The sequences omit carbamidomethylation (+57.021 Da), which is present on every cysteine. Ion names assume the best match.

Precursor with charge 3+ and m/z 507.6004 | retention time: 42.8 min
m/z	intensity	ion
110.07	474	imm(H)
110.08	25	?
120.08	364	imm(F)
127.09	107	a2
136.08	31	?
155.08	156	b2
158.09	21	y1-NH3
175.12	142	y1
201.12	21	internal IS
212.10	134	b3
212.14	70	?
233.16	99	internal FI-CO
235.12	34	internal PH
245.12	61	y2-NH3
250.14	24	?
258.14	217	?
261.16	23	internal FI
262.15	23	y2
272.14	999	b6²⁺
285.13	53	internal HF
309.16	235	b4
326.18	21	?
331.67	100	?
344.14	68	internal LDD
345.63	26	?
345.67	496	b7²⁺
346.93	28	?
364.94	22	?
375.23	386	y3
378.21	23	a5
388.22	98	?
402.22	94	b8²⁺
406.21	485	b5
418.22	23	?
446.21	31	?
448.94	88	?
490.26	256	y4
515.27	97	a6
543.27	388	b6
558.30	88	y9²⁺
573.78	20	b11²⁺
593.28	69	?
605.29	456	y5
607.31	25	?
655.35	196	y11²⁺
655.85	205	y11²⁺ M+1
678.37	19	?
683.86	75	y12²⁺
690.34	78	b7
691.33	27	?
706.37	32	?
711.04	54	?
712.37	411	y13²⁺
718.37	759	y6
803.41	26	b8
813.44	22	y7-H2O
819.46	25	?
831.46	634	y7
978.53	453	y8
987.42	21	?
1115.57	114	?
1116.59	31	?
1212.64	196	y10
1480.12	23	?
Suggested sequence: PGGPPHFILDDISR, probability 99%
Modified residues: none; Formula: C69H105N19O20; Calculated monoisotopic mass: 1519.7783 Da; Bonds covered: 13 of 13; From protein: Calpain-13 (CAPN13, Q6MZZ7); Residues: 69-82; Order not shown by the fragments: none

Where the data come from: organism=Homo sapiens. Fragmented using HCD.